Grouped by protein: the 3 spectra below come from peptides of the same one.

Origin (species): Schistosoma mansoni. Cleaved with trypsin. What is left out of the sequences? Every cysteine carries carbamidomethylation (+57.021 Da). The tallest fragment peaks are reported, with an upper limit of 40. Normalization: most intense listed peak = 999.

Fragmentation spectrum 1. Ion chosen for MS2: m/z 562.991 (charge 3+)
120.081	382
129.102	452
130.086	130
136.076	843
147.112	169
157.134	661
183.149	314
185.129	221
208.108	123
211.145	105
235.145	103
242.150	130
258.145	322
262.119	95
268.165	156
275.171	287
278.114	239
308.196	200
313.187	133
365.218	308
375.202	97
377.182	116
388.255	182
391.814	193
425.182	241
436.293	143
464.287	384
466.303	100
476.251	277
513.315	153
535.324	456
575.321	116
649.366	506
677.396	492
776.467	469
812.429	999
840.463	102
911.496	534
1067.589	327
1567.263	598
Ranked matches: {"AIQPPIGVVYNFLQK": "very strong, 99%"}
Fragment assignments:
  147.11 y1
  275.17 y2
  388.26 y3
  535.32 y4
  268.17 y4^2
  649.37 y5
  812.43 y6
  911.50 y7
  1067.59 y9
  185.13 b2
  313.19 b3
  677.40 b7
  776.47 b8
  129.10 y1-H2O
  130.09 y1-NH3
  258.15 y2-NH3
  157.13 a2
  183.15 internal PI-CO
  211.15 internal PI
  242.15 internal IQ
  262.12 internal NF
  278.11 internal YN
  308.20 internal PPI
  365.22 internal PPIG
  375.20 internal NFL
  377.18 internal VYN
  425.18 internal YNF
  464.29 internal PPIGV
  466.30 internal PIGVV
  476.25 internal VVYN
  120.08 imm(F)
  136.08 imm(Y)

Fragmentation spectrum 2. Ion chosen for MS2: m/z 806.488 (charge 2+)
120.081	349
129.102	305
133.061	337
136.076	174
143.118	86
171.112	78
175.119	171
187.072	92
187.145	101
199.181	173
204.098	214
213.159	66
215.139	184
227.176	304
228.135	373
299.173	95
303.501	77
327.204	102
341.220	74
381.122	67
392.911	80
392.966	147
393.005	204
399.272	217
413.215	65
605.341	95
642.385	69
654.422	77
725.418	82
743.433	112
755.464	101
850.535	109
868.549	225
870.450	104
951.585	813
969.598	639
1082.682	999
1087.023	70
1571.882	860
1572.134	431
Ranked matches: {"ILLKGETITLVQVAN": "very strong, 99%"}
Fragment assignments:
  133.06 y1
  204.10 y2
  227.18 b2
  654.42 b6
  755.46 b7
  868.55 b8
  969.60 b9
  1082.68 b10
  187.07 y2-NH3
  413.22 y4-H2O
  850.54 b8-H2O
  951.59 b9-H2O
  199.18 a2
  143.12 internal VA-CO
  171.11 internal VA
  187.15 internal TI-CO
  213.16 internal LV
  215.14 internal TI
  228.14 internal VQ
  299.17 internal QVA
  327.20 internal VQV
  341.22 internal LVQ

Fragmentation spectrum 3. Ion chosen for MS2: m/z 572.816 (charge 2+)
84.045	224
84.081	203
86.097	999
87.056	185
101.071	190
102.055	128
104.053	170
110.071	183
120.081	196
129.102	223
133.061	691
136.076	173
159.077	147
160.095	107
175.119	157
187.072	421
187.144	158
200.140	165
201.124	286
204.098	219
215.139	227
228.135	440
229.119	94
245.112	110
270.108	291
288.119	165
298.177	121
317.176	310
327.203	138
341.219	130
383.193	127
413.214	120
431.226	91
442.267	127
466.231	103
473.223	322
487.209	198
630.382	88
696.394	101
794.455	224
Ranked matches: {"GETITLVQVAN": "very strong, 99%"}
Fragment assignments:
  133.06 y1
  204.10 y2
  431.23 y4
  187.07 b2
  288.12 b3
  413.21 y4-H2O
  270.11 b3-H2O
  383.19 b4-H2O
  696.39 b7-H2O
  159.08 a2
  327.20 internal VQV
  341.22 internal LVQ
  442.27 internal TLVQ
  84.05 imm(E-H2O)
  86.10 imm(L/I)
  87.06 imm(N)
  101.07 imm(Q)
  102.06 imm(E)

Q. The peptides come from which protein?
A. Small nuclear ribonucleoprotein E (A0A3Q0KUZ7).

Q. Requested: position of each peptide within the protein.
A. AIQPPIGVVYNFLQK (11-25), ILLKGETITLVQVAN (75-89), GETITLVQVAN (79-89).

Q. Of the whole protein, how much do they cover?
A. 34% of the protein: 30 of 89 residues.